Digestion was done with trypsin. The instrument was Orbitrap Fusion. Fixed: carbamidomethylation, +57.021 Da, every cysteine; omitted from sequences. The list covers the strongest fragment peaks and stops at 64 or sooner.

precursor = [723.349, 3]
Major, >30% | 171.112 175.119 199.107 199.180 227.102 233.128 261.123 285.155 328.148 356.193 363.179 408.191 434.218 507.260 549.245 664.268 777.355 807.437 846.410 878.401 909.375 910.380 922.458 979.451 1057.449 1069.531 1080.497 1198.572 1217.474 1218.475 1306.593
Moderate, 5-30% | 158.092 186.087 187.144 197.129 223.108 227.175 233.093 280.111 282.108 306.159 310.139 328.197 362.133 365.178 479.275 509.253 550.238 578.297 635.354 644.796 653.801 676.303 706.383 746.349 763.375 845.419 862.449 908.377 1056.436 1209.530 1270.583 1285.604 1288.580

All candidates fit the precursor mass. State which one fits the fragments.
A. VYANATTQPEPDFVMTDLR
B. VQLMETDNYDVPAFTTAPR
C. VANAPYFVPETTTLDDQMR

The peptide is VANAPYFVPETTTLDDQMR (C).

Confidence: 99%
Fragment matches: 158.092 (y1-17) | 171.112 (b2) | 175.119 (y1) | 186.087 (internal-AN) | 197.129 (internal-VP) | 199.107 (internal-PE-28) | 227.102 (internal-PE) | 233.128 (internal-PY-28) | 261.123 (internal-PY) | 285.155 (b3) | 306.159 (y2) | 310.139 (internal-PET-18) | 328.148 (internal-PET) | 328.197 (a4) | 356.193 (b4) | 408.191 (internal-PYF) | 434.218 (y3) | 507.260 (internal-PYFV) | 549.245 (y4) | 644.796 (y11-18^2) | 653.801 (y11^2) | 664.268 (y5) | 746.349 (b7-17) | 763.375 (b7) | 777.355 (y6) | 845.419 (b8-17) | 862.449 (b8) | 878.401 (y7) | 979.451 (y8) | 1080.497 (y9) | 1209.530 (y10) | 1288.580 (y11-18) | 1306.593 (y11)